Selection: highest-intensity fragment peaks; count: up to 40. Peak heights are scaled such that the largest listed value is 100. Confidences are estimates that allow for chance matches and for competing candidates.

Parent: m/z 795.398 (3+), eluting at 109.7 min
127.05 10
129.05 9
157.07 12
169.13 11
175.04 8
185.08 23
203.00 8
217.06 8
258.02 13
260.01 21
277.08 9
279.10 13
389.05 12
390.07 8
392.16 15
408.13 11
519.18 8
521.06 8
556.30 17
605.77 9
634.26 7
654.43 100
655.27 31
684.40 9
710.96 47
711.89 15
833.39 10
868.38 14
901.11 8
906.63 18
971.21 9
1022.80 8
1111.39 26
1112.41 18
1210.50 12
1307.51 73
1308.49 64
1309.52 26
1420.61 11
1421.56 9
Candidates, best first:
* LAMQEFMILPVGADSFKEAMR - 99%
Monoisotopic mass: 2383.1738 Da
Explained intensity: 65%
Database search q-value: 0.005
Neutral mass: 2383.172 Da
Residues whose order the peaks leave open: L1-A2, M3-Q4, F6-I8, G12-D14, S15-F16, K17-M20
Annotated peaks:
157.07: a2
175.04: y1
185.08: b2
556.30: y10^2+
605.77: y11^2+
634.26: y5
654.43: y12^2+
710.96: y13^2+
833.39: y15^2+ or b7-18
868.38: y7
906.63: y16^2+
971.21: y17^2+
1111.39: y10
1112.41: y10 isotope
1210.50: y11
1307.51: y12
1308.49: y12 isotope
1420.61: y13
1421.56: y13 isotope

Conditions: Taxon: Xenopus laevis. Experimental condition: material: egg extract; extract: biotinylated H3.3 N-terminal tail peptide pull-down, streptavidin beads. Digest: trypsin. Instrument used: Orbitrap Fusion. Fragmentation used: HCD. Fragment tolerance: 0.5 m/z.